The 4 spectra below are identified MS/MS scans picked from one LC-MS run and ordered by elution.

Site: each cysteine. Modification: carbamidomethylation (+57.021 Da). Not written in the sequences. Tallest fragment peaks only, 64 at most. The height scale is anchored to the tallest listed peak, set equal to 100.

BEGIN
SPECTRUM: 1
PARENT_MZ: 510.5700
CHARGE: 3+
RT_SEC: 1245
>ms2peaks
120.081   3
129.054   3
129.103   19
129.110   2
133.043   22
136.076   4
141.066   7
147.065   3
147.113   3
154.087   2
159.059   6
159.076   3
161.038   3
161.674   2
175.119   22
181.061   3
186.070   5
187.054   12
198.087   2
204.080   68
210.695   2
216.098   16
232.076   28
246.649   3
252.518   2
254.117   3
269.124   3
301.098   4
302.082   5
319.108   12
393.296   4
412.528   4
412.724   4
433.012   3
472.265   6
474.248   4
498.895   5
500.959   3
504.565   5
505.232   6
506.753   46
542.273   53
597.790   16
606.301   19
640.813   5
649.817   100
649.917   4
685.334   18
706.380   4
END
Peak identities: 175.12 (y1 +R), 412.72 (y7^2), 506.75 (y9^2 +GM), 542.27 (y10^2 +A), 606.30 (y11^2 +Q), 649.82 (y12^2 +S), 685.33 (y13^2 +A), 232.08 (b2 +CA), 319.11 (b3 +S), 472.27 (y4-17), 597.79 (y11-17^2), 640.81 (y12-18^2), 301.10 (b3-18), 133.04 (a1), 204.08 (a2), 504.57 (parent-18^3), 141.07 (AS-18 internal), 159.08 (AS internal), 198.09 (SQ-18 internal), 216.10 (SQ internal), 136.08 (Imm-Y)
Peptide candidates:
#1 CASQAGMTAYGTRR (99%)
Formula: C60H100N22O21S2
Organism: Homo sapiens
Observed mass: 1528.688 Da

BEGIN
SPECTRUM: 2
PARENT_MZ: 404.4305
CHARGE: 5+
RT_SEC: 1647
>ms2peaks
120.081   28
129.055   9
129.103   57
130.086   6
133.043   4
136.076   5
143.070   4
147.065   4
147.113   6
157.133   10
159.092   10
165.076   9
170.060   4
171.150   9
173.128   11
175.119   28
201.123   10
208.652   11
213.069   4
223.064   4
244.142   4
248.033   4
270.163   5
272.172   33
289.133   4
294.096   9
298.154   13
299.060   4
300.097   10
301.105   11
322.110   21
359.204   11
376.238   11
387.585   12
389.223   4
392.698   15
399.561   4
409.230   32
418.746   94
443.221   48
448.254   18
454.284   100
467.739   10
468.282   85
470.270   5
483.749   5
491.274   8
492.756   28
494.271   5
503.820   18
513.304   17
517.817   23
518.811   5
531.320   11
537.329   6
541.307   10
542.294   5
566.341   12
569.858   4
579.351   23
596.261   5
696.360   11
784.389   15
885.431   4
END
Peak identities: 175.12 (y1 +R), 272.17 (y2 +P), 409.23 (y3 +H), 537.33 (y4 +K), 784.39 (y6 +SC), 392.70 (y6^2), 885.43 (y7 +T), 443.22 (y7^2), 492.76 (y8^2 +V), 542.29 (y9^2 +V), 418.75 (b9^2), 468.28 (b10^2 +V), 517.82 (b11^2 +V), 483.75 (y8-18^2), 173.13 (VT-28 internal), 201.12 (VT internal), 289.13 (CK internal), 133.04 (Imm-C(cam))
Peptide candidates:
#1 GRRPGVGVGVVVTSCKHPR (99%)
Formula: C85H148N32O23S
Organism: Homo sapiens
Observed mass: 2017.116 Da

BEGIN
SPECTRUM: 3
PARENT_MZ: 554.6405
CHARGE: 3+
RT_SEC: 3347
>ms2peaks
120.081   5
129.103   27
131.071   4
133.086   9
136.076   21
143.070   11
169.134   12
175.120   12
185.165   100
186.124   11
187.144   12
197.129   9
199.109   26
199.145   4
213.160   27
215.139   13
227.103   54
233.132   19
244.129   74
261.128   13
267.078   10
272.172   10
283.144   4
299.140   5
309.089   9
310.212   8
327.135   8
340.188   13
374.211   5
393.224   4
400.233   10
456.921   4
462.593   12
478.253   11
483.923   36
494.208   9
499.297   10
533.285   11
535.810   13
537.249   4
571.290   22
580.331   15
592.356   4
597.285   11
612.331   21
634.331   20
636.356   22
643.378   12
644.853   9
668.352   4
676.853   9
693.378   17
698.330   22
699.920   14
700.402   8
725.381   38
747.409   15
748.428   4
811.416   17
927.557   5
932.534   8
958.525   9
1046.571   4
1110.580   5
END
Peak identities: 175.12 (y1 +R), 393.22 (y3 +AF), 597.29 (y5 +GM(+15.99)), 299.14 (y5^2), 698.33 (y6 +T), 811.42 (y7 +L), 1110.58 (y10 +NGK), 612.33 (y11^2 +L), 676.85 (y12^2 +E), 725.38 (y13^2 +P), 483.92 (y13^3), 213.16 (b2 +VI), 310.21 (b3 +P), 533.29 (y5-64), 634.33 (y6-64), 932.53 (y9-64), 1046.57 (y10-64), 580.33 (y11-64^2), 644.85 (y12-64^2), 668.35 (y12-17^2), 693.38 (y13-64^2), 185.17 (a2), 340.19 (IPE internal), 120.08 (Imm-F)
Peptide candidates:
#1 VIPELNGKLTGM(+15.99)AFR (99%)
Formula: C74H124N20O21S
Organism: Homo sapiens
Observed mass: 1660.900 Da

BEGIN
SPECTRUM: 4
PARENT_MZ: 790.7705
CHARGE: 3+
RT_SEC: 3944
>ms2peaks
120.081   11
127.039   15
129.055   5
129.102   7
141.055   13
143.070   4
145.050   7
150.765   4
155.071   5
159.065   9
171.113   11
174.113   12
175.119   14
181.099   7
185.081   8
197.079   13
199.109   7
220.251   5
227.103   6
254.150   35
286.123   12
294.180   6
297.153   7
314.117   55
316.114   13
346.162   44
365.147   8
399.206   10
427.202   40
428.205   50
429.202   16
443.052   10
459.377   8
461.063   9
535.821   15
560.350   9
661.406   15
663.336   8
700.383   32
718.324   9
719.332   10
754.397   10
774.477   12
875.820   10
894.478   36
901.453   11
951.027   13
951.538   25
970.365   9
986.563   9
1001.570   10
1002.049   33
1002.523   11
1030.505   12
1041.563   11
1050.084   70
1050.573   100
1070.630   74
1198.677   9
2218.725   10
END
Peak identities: 175.12 (y1 +R), 560.35 (y5), 661.41 (y6 +T), 774.48 (y7 +L), 1070.63 (y10 +PAQ), 535.82 (y10^2), 1198.68 (y11 +Q), 894.48 (y16^2), 951.03 (y17^2 +L), 1050.08 (y19^2 +PT), 700.38 (y19^3), 1041.56 (y19-17^2), 254.15 (b3-18), 297.15 (QPA internal), 120.08 (Imm-F)
Peptide candidates:
#1 ASLPTLGFTHFQPAQLTTVGKR (90%)
Formula: C108H172N30O30
Organism: Homo sapiens
Observed mass: 2369.290 Da

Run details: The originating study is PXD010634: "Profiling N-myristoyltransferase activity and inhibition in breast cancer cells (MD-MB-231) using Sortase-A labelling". organism=Homo sapiens. Experimental condition: strain: MDA-MB-231; material: cell lysate; treatment: IMP-1088 (NMT inhibitor); dose: 100 nM; time: 24 h; medium: low-glucose DMEM with 10% FBS; extract: no SrtA control, biotin peptide enrichment. Cleavage enzyme: trypsin. Fragmentation: HCD; instrument: Q Exactive.